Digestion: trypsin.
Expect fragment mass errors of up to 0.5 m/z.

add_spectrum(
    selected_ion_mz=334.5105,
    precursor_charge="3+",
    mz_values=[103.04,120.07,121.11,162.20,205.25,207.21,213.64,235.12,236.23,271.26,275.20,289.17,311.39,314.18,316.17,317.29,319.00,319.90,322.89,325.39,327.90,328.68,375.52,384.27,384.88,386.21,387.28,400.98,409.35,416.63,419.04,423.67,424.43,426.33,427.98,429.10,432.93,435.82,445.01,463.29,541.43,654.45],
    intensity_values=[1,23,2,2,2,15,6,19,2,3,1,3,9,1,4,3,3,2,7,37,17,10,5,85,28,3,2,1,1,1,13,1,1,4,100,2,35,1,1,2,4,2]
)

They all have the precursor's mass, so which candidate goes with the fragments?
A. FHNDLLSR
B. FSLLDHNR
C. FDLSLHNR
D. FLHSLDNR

The peptide is FSLLDHNR (B).

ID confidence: very high
Peak identities:
y2	289.17
y3	426.33
y3++	213.64
y4	541.43
y5++	327.90
y6++	384.27
y7++	427.98
b2	235.12
y7-H2O++	419.04
a2	207.21
Imm-F	120.07